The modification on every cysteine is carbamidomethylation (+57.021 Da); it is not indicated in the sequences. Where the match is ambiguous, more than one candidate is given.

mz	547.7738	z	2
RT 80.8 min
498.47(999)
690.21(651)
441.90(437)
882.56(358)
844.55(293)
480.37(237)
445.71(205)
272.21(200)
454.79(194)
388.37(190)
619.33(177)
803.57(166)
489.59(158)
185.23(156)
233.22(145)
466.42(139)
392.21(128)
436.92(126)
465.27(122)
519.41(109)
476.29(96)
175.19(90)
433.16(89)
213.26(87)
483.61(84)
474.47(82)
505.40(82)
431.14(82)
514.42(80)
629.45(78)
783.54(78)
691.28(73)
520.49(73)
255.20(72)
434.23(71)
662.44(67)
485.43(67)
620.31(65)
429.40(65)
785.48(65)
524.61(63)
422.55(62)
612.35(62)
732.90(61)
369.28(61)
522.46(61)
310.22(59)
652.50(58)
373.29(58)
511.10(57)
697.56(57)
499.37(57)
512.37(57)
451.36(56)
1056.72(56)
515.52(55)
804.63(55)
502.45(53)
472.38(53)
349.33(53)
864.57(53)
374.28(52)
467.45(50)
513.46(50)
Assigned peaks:
y5 476.29
y6 +D(+37.95) 629.45
y9 +PGV 882.56
b2 +VL 213.26
b3 +P 310.22
b5 +GV 466.42
b6 +D(+37.95) 619.33
b7 +A 690.21
b8 +L 803.57
y9-H2O 864.57
b4-H2O 349.33
a2 185.23
a7 662.44
b5 M+1 467.45
b6 M+1 620.31
b7 M+1 691.28
b8 M+1 804.63
Call: VLPGVDALSSV, carrying a calcium ion in place of two protons (+37.947 Da) at an undetermined site
Confidence: probable, 90%
Could also be: -
From protein: Phosphoglycerate kinase (PGK1, B7TJ13)
Position in protein: 407-417
Protein's organism: Ovis aries

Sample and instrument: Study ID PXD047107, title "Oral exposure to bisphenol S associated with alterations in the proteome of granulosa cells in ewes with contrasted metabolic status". The sample originates from Ovis aries. Sample conditions: strain: Ile-de-France; material: granulosa cells from preovulatory follicles; fraction: gel band 3. The proteins had been digested by trypsin. These spectra were measured on LTQ Orbitrap Velos. The fragment scans are low resolution (about ±0.5 m/z).